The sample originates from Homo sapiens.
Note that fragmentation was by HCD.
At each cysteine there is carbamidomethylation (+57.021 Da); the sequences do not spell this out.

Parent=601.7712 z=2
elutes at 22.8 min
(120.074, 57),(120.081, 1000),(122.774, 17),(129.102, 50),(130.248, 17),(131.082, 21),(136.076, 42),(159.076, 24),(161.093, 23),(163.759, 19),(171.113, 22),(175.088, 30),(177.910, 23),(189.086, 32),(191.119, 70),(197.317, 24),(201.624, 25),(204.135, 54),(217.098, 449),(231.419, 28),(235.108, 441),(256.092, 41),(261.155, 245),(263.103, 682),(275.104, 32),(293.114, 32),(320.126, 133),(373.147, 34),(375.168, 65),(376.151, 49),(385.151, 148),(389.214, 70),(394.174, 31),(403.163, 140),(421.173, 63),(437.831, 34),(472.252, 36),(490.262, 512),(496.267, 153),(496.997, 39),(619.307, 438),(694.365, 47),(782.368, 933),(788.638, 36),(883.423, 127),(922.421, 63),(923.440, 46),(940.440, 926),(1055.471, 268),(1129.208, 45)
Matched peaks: 120.081 -> Imm-F, 129.102 -> y1-18, 131.082 -> int. GT-28, 136.076 -> Imm-Y, 159.076 -> int. GT, 204.135 -> y2, 235.108 -> a2, 261.155 -> y3, 263.103 -> b2, 275.104 -> int. YE-18, 293.114 -> int. YE, 320.126 -> b3, 389.214 -> y4, 403.163 -> b4-18, 421.173 -> b4, 472.252 -> y5-18, 490.262 -> y5, 619.307 -> y6, 782.368 -> y7, 883.423 -> y8, 922.421 -> y9-18, 940.440 -> y9, 1055.471 -> y10
Ranking: {"FDGTYETQGGK": "almost certain, 99%"}
Modified residues: none
Intensity explained: 80%
Source protein: Ephrin type-A receptor 1 (EPHA1, P21709)
Residues: 777-787
Species: Homo sapiens
Order taken from the database: G10-K11